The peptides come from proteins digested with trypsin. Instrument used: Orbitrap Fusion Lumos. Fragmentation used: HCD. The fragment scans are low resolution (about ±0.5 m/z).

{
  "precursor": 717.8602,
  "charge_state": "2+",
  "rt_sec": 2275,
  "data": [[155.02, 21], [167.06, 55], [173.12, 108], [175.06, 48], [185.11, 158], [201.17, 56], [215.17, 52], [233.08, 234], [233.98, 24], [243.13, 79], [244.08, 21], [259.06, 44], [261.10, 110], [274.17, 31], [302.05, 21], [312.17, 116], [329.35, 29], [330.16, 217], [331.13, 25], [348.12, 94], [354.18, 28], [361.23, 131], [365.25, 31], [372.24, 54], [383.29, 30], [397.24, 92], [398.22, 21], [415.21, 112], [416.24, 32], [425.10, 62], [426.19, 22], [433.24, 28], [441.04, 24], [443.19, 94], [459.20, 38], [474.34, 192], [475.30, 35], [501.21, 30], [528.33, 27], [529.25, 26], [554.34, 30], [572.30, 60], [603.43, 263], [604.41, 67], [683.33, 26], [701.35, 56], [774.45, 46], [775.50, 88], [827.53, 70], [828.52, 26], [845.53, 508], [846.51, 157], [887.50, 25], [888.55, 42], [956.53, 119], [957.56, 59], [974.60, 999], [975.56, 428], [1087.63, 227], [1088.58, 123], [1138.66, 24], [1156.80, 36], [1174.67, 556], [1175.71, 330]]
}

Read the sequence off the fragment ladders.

From precursor m/z 717.8602 and charge 2+, the neutral mass comes to 1433.706 Da.

y series (read from the C-terminus; start 19.018, water plus a proton):
y1 175.06: +156.04 = R
y2 274.17: +99.11 = V
y3 361.23: +87.06 = S
y4 474.34: +113.11 = L/I
y5 603.43: +129.09 = E
y7 845.53: +242.10 = tentatively E + L/I, or K/Q + N, order unknown
y8 974.60: +129.07 = E
y9 1087.63: +113.03 = L/I
y10 1174.67: +87.04 = S
Gap between the last y ion and the whole peptide (MH+): 260.04 = tentatively E + M, or F + L/I, or L/I + M(+15.99), or P + Y, order unknown

b series read N-terminus first; origin at a proton (1.007):
b2 261.10: +260.09 = tentatively E + M, or F + L/I, or L/I + M(+15.99), or P + Y, order unknown
b3 348.12: +87.02 = S

These singly charged ions give only part of the sequence: [260.09 Da]SLE[242.10 Da]ELSVR. Read L as L or I.

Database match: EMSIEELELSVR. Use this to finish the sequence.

Gap 260.09 -> EM (260.083)
Gap 242.10 -> EL (242.127)
The peptide's calculated mass is 1433.707 Da.

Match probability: 99%
Peak assignments: 175.06 -> y1, 274.17 -> y2, 361.23 -> y3, 474.34 -> y4, 603.43 -> y5, 845.53 -> y7, 974.60 -> y8, 1087.63 -> y9, 1174.67 -> y10, 261.10 -> b2, 348.12 -> b3, 827.53 -> y7-H2O, 956.53 -> y8-H2O, 243.13 -> b2-H2O, 330.16 -> b3-H2O, 443.19 -> b4-H2O, 572.30 -> b5-H2O, 701.35 -> b6-H2O, 233.08 -> a2, 433.24 -> a4, 475.30 -> y4 iso1, 604.41 -> y5 iso1, 846.51 -> y7 iso1, 975.56 -> y8 iso1, 1088.58 -> y9 iso1, 1175.71 -> y10 iso1